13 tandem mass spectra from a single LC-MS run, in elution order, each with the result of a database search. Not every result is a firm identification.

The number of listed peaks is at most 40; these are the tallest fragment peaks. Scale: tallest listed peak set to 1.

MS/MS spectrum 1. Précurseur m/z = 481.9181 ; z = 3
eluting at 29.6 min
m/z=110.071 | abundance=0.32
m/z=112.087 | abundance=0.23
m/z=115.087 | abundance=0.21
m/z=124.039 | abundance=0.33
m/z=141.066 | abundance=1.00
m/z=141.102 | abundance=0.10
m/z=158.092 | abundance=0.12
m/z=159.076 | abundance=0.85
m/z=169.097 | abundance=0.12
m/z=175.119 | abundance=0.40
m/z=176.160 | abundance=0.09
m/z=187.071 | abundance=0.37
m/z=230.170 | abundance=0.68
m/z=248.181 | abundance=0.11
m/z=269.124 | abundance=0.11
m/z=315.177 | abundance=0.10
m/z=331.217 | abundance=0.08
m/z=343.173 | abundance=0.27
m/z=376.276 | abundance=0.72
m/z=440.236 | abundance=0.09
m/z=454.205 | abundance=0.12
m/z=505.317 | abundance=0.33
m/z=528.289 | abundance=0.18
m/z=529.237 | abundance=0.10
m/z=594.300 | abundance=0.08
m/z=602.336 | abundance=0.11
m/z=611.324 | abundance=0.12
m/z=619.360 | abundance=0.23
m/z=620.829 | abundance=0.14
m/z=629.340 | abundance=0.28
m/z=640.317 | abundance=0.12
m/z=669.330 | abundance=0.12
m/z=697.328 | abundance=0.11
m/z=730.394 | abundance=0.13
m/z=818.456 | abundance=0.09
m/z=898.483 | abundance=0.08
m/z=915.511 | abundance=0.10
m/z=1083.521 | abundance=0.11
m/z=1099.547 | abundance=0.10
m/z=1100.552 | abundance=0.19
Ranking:
* GEGERPAQNEK[TMT6plex] 99%
Chemical formula: C56[13C]4H99N18[15N]O22
Theoretical neutral mass: 1442.7317 Da
Mass error: +0.6 ppm
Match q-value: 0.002
Organism: Homo sapiens
Explained peaks: {"376.276": "y1", "505.317": "y2", "619.360": "y3", "818.456": "y5", "915.511": "y6", "629.340": "y9^2+", "187.071": "b2", "529.237": "b5", "697.328": "b7", "602.336": "y3-17", "730.394": "y4-17", "898.483": "y6-17", "620.829": "y9-17^2+", "159.076": "a2", "669.330": "a7", "141.102": "int. PA-28", "169.097": "int. PA", "343.173": "int. GER", "112.087": "imm(R-17)", "230.170": "intact tag"}

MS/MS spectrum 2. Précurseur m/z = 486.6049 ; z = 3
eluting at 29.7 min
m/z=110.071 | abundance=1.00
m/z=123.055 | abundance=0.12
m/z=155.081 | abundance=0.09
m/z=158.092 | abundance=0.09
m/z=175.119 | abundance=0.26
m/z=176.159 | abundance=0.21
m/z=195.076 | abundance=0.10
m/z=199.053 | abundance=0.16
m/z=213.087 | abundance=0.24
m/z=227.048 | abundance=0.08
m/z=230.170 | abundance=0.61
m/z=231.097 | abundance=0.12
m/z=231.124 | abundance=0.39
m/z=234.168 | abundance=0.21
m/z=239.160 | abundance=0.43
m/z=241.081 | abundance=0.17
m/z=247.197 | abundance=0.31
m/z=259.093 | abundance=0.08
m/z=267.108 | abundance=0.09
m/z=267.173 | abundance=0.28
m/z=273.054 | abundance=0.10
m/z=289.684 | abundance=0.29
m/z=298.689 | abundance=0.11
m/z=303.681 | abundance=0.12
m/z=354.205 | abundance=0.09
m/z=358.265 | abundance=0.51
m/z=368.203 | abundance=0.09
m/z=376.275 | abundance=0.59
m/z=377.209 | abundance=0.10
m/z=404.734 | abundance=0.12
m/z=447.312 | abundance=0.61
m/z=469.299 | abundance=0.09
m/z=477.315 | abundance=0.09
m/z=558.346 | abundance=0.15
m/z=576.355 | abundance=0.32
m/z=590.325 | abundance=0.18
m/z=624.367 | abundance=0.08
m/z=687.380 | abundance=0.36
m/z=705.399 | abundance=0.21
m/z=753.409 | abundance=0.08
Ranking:
* [TMT6plex]-KHEEEEAK[TMT6plex] 75%
* K[TMT6plex]HEEEEAK[TMT6plex] 10%
Organism: Homo sapiens
Explained peaks (top candidate): {"376.275": "y1", "447.312": "y2", "576.355": "y3", "705.399": "y4", "358.265": "b1", "624.367": "b3", "753.409": "b4", "377.209": "b4^2+", "558.346": "y3-18", "687.380": "y4-18", "477.315": "b2-18", "239.160": "b2-18^2+", "303.681": "b3-18^2+", "368.203": "b4-18^2+", "231.097": "int. EE-28", "241.081": "int. EE-18", "259.093": "int. EE", "267.108": "int. HE", "110.071": "imm(H)", "230.170": "intact tag"}

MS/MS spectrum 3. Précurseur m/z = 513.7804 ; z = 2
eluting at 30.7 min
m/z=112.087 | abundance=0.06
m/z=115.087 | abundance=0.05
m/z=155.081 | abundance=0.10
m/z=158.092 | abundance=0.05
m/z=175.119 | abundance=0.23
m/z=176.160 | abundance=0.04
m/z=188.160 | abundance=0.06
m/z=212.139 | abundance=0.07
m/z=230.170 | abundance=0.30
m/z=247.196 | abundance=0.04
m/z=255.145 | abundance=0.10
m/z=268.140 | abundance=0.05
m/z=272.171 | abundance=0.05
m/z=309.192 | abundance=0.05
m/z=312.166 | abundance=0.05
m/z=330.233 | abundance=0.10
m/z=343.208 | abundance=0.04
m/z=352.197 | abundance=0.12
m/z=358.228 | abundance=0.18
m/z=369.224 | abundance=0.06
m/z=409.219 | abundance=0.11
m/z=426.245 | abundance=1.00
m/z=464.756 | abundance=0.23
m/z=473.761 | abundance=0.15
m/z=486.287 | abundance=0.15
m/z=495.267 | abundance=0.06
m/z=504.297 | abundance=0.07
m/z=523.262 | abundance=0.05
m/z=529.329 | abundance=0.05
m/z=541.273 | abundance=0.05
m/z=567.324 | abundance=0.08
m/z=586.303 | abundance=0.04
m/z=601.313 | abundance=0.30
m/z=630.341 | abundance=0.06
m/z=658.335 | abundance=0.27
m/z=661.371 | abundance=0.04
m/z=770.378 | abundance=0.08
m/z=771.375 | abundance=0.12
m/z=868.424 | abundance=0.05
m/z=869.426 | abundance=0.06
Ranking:
* [TMT6plex]-QQN[Deamidated]GPPR 99%
Chemical formula: C40[13C]4H72N13[15N]O14
Theoretical neutral mass: 1025.5457 Da
Mass error: +0.5 ppm
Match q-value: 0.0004
Organism: Homo sapiens
Explained peaks: {"175.119": "y1", "272.171": "y2", "369.224": "y3", "426.245": "y4", "541.273": "y5", "358.228": "b1", "486.287": "b2", "601.313": "b3", "658.335": "b4", "158.092": "y1-17", "255.145": "y2-17", "352.197": "y3-17", "409.219": "y4-17", "330.233": "a1", "630.341": "a4", "155.081": "int. GP", "112.087": "imm(R-17)", "230.170": "intact tag"}

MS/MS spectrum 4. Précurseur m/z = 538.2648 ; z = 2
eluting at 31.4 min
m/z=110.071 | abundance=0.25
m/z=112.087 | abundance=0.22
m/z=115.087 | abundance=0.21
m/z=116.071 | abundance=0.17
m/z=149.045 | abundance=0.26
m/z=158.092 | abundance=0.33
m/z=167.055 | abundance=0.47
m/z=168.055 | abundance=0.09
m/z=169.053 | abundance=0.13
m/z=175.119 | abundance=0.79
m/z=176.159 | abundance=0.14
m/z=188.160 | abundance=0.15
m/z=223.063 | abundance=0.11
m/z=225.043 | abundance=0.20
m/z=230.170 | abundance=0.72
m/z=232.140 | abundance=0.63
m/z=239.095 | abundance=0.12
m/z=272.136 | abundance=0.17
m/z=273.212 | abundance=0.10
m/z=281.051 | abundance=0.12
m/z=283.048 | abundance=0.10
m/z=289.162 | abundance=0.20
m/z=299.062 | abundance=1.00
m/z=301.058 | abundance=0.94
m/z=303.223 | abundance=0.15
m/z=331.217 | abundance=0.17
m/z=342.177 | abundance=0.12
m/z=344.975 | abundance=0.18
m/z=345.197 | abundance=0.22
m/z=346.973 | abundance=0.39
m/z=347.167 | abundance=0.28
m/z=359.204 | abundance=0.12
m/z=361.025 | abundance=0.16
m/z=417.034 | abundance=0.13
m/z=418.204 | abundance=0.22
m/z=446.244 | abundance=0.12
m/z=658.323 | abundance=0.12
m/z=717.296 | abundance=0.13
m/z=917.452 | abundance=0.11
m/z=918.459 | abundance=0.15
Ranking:
* [TMT6plex]-DTPN[Deamidated]ENR 99%
Chemical formula: C40[13C]4H71N12[15N]O18
Theoretical neutral mass: 1074.5145 Da
Mass error: +0.5 ppm
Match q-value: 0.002
Organism: Homo sapiens
Explained peaks: {"175.119": "y1", "289.162": "y2", "418.204": "y3", "345.197": "b1", "446.244": "b2", "658.323": "b4", "158.092": "y1-17", "272.136": "y2-17", "112.087": "imm(R-17)", "230.170": "intact tag"}

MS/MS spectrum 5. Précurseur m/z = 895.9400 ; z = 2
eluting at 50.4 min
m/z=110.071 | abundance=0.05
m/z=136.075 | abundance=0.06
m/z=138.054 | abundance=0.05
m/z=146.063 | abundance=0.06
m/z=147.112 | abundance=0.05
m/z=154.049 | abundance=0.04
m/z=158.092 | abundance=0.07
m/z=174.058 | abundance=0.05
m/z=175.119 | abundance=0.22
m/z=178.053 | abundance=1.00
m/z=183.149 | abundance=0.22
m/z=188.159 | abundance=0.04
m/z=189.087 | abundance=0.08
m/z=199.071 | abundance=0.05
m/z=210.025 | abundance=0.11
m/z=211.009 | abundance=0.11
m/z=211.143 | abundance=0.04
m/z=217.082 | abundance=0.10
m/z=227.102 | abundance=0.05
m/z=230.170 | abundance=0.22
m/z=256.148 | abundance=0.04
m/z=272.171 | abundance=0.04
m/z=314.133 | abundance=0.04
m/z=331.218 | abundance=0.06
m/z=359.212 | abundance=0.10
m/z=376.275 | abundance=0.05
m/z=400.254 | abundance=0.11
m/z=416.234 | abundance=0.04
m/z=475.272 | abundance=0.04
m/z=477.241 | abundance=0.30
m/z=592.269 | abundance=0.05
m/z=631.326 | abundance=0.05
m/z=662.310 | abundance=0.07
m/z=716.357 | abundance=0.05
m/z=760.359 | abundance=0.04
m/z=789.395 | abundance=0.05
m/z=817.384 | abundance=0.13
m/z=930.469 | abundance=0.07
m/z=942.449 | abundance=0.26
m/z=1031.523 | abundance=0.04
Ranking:
* [TMT6plex]-EGSQGELTPAN[Deamidated]SQSR 98%
Chemical formula: C69[13C]4H120N21[15N]O30
Theoretical neutral mass: 1789.8645 Da
Mass error: +0.5 ppm
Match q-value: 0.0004
Organism: Homo sapiens
Explained peaks: {"175.119": "y1", "477.241": "y4", "592.269": "y5", "760.359": "y7", "359.212": "b1", "416.234": "b2", "631.326": "b4", "817.384": "b6", "930.469": "b7", "1031.523": "b8", "158.092": "y1-17", "331.218": "a1", "475.272": "a3", "789.395": "a6", "230.170": "intact tag"}

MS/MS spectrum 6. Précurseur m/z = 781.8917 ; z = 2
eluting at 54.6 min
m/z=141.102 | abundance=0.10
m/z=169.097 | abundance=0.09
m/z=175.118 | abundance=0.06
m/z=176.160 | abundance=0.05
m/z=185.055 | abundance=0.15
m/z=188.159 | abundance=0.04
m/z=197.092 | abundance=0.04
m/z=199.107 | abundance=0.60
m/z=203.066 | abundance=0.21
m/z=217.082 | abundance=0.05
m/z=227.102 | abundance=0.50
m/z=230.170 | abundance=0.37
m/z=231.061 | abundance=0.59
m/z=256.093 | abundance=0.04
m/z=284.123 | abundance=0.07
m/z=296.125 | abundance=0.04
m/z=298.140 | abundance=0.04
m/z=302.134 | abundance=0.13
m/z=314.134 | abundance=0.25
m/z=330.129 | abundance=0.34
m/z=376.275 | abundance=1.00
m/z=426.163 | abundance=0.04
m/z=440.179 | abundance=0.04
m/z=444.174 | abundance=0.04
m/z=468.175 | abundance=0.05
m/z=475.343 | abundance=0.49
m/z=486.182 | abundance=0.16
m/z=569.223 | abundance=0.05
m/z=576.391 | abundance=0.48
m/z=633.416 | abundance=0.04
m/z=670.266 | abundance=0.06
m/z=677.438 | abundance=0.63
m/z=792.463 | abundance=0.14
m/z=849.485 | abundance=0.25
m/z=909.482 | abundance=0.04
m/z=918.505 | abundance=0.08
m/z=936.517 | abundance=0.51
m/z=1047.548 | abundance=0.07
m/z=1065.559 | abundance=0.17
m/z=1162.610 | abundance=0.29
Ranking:
* DDVAPESGDTTVK[TMT6plex] 99%
Chemical formula: C62[13C]4H108N15[15N]O27
Theoretical neutral mass: 1561.7674 Da
Mass error: +0.9 ppm
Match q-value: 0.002
Organism: Homo sapiens
Explained peaks: {"376.275": "y1", "475.343": "y2", "576.391": "y3", "677.438": "y4", "792.463": "y5", "849.485": "y6", "936.517": "y7", "1065.559": "y8", "1162.610": "y9", "231.061": "b2", "330.129": "b3", "918.505": "y7-18", "1047.548": "y8-18", "203.066": "a2", "302.134": "a3", "141.102": "int. AP-28", "169.097": "int. AP", "199.107": "int. PE-28", "217.082": "int. ES", "227.102": "int. PE", "296.125": "int. PES-18", "298.140": "int. APE", "314.134": "int. PES", "486.182": "int. PESGD", "230.170": "intact tag"}

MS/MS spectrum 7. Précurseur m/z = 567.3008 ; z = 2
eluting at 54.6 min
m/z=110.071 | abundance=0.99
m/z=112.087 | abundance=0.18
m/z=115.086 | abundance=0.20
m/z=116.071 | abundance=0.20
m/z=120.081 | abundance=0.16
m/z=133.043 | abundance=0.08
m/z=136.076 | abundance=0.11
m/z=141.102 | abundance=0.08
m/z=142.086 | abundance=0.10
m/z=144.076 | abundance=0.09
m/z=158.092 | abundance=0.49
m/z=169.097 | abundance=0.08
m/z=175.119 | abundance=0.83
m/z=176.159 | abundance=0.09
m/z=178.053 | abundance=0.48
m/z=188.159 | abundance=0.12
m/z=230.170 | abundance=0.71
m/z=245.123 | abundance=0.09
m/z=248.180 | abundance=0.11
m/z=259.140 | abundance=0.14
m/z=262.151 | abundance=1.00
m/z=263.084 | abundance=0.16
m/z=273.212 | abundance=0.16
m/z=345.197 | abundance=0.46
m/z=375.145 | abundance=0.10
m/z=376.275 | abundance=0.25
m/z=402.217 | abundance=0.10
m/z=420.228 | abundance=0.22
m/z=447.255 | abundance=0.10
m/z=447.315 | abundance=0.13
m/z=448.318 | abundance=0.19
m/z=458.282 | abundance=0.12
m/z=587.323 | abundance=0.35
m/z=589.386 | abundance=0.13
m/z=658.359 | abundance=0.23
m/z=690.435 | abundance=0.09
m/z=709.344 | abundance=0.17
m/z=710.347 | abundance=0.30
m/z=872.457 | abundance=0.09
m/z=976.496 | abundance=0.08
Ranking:
* [TMT6plex]-DLEAVN[Deamidated]SR 90%
Chemical formula: C44[13C]4H81N12[15N]O18
Theoretical neutral mass: 1132.5927 Da
Mass error: -5.0 ppm
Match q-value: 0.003
Organism: Homo sapiens
Explained peaks: {"175.119": "y1", "262.151": "y2", "345.197": "b1", "458.282": "b2", "587.323": "b3", "658.359": "b4", "872.457": "b6", "158.092": "y1-17", "245.123": "y2-17", "112.087": "imm(R-17)", "230.170": "intact tag"}

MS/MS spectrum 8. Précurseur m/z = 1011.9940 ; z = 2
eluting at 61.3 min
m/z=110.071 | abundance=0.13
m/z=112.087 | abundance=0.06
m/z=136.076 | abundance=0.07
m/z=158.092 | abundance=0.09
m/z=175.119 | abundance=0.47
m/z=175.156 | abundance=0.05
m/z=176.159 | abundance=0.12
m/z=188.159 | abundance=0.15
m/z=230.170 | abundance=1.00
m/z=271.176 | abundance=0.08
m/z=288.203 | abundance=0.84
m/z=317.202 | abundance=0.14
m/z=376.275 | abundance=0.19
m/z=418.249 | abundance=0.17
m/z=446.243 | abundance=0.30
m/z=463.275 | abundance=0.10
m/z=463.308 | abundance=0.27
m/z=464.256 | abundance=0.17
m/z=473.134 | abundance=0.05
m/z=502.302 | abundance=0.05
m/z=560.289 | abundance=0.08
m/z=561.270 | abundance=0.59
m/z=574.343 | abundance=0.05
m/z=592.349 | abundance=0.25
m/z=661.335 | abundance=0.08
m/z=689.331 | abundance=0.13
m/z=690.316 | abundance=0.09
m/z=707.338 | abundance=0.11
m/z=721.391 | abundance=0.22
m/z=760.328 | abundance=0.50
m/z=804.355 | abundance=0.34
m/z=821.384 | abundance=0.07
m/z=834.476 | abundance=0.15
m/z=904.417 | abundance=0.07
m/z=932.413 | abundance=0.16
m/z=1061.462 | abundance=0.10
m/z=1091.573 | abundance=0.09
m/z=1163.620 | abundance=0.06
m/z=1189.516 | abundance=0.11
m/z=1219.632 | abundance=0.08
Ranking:
* [TMT6plex]-SEN[Deamidated]ENQEQIEESK[TMT6plex] 60%
* [TMT6plex]-SENEN[Deamidated]QEQIEESK[TMT6plex] 35%
Organism: Homo sapiens
Explained peaks (top candidate): {"376.275": "y1", "463.308": "y2", "592.349": "y3", "721.391": "y4", "834.476": "y5", "1091.573": "y7", "1219.632": "y8", "317.202": "b1", "446.243": "b2", "561.270": "b3", "690.316": "b4", "804.355": "b5", "932.413": "b6", "1061.462": "b7", "1189.516": "b8", "574.343": "y3-18", "418.249": "a2", "904.417": "a6", "230.170": "intact tag"}

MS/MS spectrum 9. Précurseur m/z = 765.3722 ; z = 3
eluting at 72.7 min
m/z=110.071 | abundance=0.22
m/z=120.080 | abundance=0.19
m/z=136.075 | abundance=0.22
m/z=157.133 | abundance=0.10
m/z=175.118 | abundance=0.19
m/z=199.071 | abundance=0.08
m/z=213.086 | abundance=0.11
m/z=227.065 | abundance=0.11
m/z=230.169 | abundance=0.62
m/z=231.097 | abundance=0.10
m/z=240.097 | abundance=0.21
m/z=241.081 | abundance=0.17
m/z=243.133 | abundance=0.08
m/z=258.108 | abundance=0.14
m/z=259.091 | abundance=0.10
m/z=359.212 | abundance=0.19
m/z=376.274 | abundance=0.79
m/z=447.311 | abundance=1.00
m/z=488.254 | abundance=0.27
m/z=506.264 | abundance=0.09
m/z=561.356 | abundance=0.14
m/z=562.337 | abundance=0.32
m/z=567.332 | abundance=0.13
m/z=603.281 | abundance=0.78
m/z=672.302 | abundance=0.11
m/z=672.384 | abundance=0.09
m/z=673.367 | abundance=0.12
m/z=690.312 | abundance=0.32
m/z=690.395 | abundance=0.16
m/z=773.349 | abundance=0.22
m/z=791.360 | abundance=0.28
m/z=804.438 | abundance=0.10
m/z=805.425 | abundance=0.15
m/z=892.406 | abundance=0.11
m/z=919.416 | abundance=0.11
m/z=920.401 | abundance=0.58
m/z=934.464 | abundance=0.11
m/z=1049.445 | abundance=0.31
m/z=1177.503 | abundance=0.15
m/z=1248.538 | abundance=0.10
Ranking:
* [TMT6plex]-EEN[Deamidated]STEEQALEDQNAK[TMT6plex] 99%
Chemical formula: C88[13C]8H154N22[15N]2O40
Theoretical neutral mass: 2293.0963 Da
Mass error: -0.7 ppm
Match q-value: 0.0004
Organism: Homo sapiens
Explained peaks: {"376.274": "y1", "447.311": "y2", "561.356": "y3", "804.438": "y5", "359.212": "b1", "488.254": "b2", "603.281": "b3", "690.312": "b4", "791.360": "b5", "920.401": "b6", "1049.445": "b7", "1177.503": "b8", "1248.538": "b9", "672.384": "y4-17", "672.302": "b4-18", "773.349": "b5-18", "892.406": "a6", "213.086": "int. TE-18", "231.097": "int. TE", "240.097": "int. EQ-18", "241.081": "int. EE-18", "243.133": "int. LE", "258.108": "int. EQ", "259.091": "int. EE", "230.169": "intact tag"}

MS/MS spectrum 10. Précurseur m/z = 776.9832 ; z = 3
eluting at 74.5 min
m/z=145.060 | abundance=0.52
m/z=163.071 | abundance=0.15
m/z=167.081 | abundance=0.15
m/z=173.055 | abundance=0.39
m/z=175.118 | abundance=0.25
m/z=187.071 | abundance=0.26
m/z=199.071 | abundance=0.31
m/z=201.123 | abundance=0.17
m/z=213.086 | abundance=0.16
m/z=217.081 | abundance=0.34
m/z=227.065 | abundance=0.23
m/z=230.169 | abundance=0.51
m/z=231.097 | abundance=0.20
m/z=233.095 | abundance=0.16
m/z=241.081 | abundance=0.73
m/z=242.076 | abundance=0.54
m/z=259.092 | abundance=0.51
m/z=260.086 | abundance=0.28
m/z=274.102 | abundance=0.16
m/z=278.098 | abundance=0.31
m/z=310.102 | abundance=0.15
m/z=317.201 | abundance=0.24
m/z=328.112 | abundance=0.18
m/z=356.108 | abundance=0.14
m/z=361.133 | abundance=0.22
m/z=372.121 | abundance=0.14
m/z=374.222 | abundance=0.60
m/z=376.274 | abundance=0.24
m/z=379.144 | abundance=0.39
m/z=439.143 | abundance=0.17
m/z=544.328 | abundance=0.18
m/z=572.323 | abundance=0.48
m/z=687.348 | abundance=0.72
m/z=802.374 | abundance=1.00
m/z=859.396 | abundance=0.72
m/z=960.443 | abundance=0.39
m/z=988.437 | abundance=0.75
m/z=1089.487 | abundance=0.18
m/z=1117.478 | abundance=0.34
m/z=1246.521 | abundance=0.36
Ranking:
* [TMT6plex]-SGPTDDGEEEMEEDTVTN[Deamidated]GS 90%
Chemical formula: C88[13C]4H142N21[15N]O46S
Theoretical neutral mass: 2327.9274 Da
Mass error: +0.2 ppm
Organism: Homo sapiens
Explained peaks: {"163.071": "y2", "278.098": "y3", "379.144": "y4", "317.201": "b1", "374.222": "b2", "572.323": "b4", "687.348": "b5", "802.374": "b6", "859.396": "b7", "988.437": "b8", "1117.478": "b9", "1246.521": "b10", "145.060": "y2-18", "260.086": "y3-18", "361.133": "y4-18", "544.328": "a4", "960.443": "a8", "1089.487": "a9", "173.055": "int. DG", "187.071": "int. GE", "199.071": "int. TD-18", "201.123": "int. TV", "217.081": "int. TD", "231.097": "int. EE-28", "241.081": "int. EE-18", "259.092": "int. EE", "274.102": "int. TN[Deamidated]G", "230.169": "intact tag"}

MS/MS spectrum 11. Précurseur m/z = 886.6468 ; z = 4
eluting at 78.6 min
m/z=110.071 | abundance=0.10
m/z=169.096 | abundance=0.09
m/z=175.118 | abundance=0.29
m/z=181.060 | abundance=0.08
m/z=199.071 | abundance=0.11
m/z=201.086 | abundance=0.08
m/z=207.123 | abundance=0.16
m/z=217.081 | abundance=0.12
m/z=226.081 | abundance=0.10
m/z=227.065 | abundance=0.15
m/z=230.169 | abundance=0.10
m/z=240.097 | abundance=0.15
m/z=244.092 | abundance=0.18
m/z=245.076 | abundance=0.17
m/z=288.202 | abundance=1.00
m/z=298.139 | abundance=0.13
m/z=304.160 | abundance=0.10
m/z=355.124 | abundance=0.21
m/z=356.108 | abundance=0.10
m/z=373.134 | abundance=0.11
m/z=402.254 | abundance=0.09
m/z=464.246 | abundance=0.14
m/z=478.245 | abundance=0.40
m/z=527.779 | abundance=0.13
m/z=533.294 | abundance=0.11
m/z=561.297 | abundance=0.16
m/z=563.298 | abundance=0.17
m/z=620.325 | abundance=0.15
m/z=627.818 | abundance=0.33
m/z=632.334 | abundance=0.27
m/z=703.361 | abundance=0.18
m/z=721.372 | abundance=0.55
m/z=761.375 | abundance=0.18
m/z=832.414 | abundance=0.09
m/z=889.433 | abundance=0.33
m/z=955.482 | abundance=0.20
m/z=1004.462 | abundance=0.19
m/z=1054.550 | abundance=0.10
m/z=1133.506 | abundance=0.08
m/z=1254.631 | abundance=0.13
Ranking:
* [TMT6plex]-TAMSTPHVAEPAENEQDEQDEN[Deamidated]GAEASADLR with an M+1 precursor 85%
Chemical formula: C140[13C]4H225N40[15N]O61S
Theoretical neutral mass: 3541.5590 Da
Organism: Homo sapiens
Explained peaks: {"175.118": "y1", "288.202": "y2", "561.297": "y5", "632.334": "y6", "761.375": "y7", "832.414": "y8", "889.433": "y9", "1004.462": "y10", "1133.506": "y11", "402.254": "b2", "533.294": "b3", "620.325": "b4", "721.372": "b5", "955.482": "b7", "478.245": "b7^2+", "1054.550": "b8", "527.779": "b8^2+", "563.298": "b9^2+", "1254.631": "b10", "627.818": "b10^2+", "703.361": "b5-18", "169.096": "int. PA", "201.086": "int. AE", "217.081": "int. DE-28", "226.081": "int. EN-18", "227.065": "int. DE-18", "244.092": "int. EN", "245.076": "int. DE", "298.139": "int. AEP", "355.124": "int. ENE-18", "373.134": "int. ENE", "110.071": "imm(H)", "230.169": "intact tag"}

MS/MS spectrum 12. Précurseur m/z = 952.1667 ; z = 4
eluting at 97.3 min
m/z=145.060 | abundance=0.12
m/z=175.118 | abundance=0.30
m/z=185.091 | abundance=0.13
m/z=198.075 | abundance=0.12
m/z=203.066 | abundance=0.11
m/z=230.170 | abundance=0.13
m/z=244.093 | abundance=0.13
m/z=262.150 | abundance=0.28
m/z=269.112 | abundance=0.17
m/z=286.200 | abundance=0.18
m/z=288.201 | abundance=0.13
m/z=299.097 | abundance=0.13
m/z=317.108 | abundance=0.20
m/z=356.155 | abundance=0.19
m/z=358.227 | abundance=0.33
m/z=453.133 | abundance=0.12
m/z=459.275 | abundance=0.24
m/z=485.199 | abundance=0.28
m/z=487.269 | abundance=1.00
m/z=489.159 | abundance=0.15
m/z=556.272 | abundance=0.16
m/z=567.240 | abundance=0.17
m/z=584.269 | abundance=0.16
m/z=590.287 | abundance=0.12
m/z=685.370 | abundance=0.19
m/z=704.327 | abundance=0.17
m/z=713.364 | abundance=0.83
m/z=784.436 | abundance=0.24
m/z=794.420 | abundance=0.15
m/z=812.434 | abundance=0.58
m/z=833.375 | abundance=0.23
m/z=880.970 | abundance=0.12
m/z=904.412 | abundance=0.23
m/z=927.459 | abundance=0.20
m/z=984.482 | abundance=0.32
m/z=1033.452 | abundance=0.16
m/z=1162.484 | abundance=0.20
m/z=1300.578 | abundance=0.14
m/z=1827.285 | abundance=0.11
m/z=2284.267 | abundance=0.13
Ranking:
* [TMT6plex]-QEPEVN[Deamidated]GGSGDAVPSGNEVSENMEEEAENQAESR 90%
Chemical formula: C148[13C]4H238N43[15N]O68S
Theoretical neutral mass: 3804.6343 Da
Mass error: +0.9 ppm
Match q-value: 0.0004
Organism: Homo sapiens
Explained peaks: {"175.118": "y1", "262.150": "y2", "590.287": "y5", "704.327": "y6", "833.375": "y7", "904.412": "y8", "1033.452": "y9", "1162.484": "y10", "358.227": "b1", "487.269": "b2", "713.364": "b4", "812.434": "b5", "927.459": "b6", "984.482": "b7", "1300.578": "b11", "794.420": "b5-18", "459.275": "a2", "685.370": "a4", "784.436": "a5", "145.060": "int. GS", "185.091": "int. PS", "244.093": "int. NE", "317.108": "int. N[Deamidated]GGS", "356.155": "int. PSGN", "485.199": "int. PSGNE", "584.269": "int. PSGNEV", "230.170": "intact tag"}

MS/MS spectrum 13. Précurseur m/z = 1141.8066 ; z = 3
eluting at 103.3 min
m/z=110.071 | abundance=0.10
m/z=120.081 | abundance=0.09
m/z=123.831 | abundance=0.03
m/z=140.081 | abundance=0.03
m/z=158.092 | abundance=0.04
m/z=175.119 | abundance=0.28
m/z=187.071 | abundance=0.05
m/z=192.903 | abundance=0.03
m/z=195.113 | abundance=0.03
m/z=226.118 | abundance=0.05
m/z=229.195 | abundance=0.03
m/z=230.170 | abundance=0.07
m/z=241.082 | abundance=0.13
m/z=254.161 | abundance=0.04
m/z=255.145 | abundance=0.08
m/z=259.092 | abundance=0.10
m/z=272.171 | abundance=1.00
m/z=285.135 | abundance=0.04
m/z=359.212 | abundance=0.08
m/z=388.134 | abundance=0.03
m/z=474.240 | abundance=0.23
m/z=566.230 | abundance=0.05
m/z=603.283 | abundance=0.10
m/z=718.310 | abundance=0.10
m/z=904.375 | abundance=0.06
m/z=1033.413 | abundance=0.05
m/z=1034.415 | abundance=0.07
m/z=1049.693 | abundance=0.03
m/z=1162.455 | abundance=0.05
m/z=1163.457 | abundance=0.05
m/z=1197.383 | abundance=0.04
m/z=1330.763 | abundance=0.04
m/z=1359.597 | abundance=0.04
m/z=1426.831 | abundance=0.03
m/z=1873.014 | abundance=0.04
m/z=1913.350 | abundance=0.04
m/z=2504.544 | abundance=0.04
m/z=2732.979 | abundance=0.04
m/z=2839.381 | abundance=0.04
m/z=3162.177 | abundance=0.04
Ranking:
* [TMT6plex]-EN[Deamidated]EN[Deamidated]GEEEEEEAEFGEEDLFHQQGDPR 90%
Chemical formula: C139[13C]4H204N35[15N]O62
Theoretical neutral mass: 3422.4021 Da
Mass error: -1.2 ppm
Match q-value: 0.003
Organism: Homo sapiens
Explained peaks: {"175.119": "y1", "272.171": "y2", "359.212": "b1", "474.240": "b2", "603.283": "b3", "718.310": "b4", "904.375": "b6", "1033.413": "b7", "1162.455": "b8", "158.092": "y1-17", "254.161": "y2-18", "255.145": "y2-17", "187.071": "int. GE", "241.082": "int. EE-18", "259.092": "int. EE", "285.135": "int. FH", "388.134": "int. EEE", "110.071": "imm(H)", "120.081": "imm(F)", "230.170": "intact tag", "1163.457": "b8 M+1"}

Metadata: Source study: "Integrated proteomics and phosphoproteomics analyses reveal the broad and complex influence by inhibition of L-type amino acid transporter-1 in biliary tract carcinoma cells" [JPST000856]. Sample origin: Homo sapiens. Cells treated with JPH203 for 1 day; proteins digested, TMT-labelled, phosphopeptides enriched by immobilized metal affinity chromatography (IMAC) or whole proteome analysed; fractionated; LC-MS/MS on Q Exactive with MS2-based TMT quantitation. The digestion used trypsin. Mass spectrometer used: Q Exactive.